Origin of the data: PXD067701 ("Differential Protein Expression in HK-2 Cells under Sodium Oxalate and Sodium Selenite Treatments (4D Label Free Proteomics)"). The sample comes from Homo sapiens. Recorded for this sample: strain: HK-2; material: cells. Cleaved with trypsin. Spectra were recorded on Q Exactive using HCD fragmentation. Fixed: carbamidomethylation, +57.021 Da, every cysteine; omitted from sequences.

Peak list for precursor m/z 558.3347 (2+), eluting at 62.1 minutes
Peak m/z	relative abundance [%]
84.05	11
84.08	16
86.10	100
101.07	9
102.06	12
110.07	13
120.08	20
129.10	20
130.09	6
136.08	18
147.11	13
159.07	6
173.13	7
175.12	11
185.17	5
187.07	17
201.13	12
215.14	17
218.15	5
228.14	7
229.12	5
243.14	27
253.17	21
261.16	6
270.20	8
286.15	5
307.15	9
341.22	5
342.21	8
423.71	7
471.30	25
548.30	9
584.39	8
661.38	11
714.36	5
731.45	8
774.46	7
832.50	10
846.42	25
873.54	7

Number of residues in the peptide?
Residue count: 9.

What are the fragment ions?
147.11,y1 +K
307.15,y2 +C
548.30,y4 +LQ
661.38,y5 +I
774.46,y6 +I
873.54,y7 +V
243.14,b2 +LE
342.21,b3 +V
129.10,y1-H2O
130.09,y1-NH3
215.14,a2
84.05,immonium E-H2O
84.08,immonium K-NH3
86.10,immonium L/I
101.07,immonium Q
102.06,immonium E

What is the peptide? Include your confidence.
LEVIILQCK
Match confidence: 99%

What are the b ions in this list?
b2 and b3.

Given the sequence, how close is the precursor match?
The computed m/z is 558.3283; the error is therefore +11.5 ppm.